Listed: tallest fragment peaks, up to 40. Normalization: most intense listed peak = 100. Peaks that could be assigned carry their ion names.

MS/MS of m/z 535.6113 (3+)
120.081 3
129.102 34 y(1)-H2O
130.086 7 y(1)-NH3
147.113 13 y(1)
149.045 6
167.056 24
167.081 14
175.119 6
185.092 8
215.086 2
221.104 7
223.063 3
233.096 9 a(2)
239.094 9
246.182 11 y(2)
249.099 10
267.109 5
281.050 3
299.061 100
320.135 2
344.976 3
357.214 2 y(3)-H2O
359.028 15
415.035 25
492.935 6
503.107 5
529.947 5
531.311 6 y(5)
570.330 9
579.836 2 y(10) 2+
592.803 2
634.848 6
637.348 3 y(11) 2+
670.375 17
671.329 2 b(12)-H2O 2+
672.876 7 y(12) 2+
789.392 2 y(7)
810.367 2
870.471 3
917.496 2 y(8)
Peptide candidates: {"EMADKLKEEGVEVK": "99%"}
Modified residues: none
Formula: C68H117N17O25S
Intensity explained: 25%
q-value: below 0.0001
Protein match: NAD(P) transhydrogenase subunit beta (CCNA_03412, A0A0H3CEU9)
Residues: 338-351
Observed mass: 1603.812 Da

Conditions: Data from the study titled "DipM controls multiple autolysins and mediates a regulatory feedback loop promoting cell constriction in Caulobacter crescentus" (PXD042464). The sample is from Caulobacter vibrioides. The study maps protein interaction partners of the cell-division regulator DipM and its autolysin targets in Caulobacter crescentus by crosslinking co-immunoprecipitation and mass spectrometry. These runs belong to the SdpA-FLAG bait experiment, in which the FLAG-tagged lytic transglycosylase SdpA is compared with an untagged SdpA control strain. Experimental condition: strain: NA1000 derivative; material: cells; extract: anti-FLAG co-immunoprecipitation after formaldehyde crosslinking. Digest: trypsin. MS2 spectra: HCD, acquired on Q Exactive Plus.